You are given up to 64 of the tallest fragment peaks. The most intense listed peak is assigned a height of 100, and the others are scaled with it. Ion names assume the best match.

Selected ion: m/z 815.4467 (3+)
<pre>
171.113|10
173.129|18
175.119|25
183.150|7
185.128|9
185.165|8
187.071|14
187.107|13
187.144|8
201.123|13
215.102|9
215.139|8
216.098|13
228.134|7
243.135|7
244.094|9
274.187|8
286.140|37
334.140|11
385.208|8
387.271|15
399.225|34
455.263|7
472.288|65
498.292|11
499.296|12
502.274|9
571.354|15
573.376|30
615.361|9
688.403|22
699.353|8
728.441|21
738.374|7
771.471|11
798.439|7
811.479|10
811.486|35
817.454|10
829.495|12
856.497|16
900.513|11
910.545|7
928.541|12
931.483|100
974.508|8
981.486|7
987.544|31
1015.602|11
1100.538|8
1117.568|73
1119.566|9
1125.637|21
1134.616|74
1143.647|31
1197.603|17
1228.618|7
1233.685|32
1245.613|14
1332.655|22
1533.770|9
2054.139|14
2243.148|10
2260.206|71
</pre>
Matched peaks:
175.119 y1
274.187 y2
387.271 y3
573.376 y5
688.403 y6
931.483 y8
1117.568 y9
1245.613 y10
1332.655 y11
2260.206 y20
185.128 b2
798.439 y7-18
1100.538 y9-17
502.274 PPAVH internal
615.361 PPAVHL internal
Top hit: ALPPAVHLLTVSQWDQDSVLVR
Reliability: good
Modified residues: none; Calculated monoisotopic mass: 2443.3223 Da; Share of listed intensity explained: 35%; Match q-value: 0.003; Organism: Danio rerio; Order taken from the database: A1-L2, P3-V11, D15-Q16, S18-V19

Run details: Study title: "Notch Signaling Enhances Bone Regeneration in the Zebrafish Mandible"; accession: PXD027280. The sample under study is from Danio rerio. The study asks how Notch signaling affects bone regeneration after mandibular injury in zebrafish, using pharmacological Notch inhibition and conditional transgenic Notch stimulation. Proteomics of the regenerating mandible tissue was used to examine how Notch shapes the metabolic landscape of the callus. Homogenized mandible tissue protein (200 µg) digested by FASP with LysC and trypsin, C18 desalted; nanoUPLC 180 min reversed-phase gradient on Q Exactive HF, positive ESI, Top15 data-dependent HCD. Conditions of this sample: material: regenerating mandible tissue. Proteolytic enzyme: trypsin. The measurements were made on Q Exactive HF. Peaks come from MaxQuant's processed lists, in which most multiply charged fragments are given as 1+.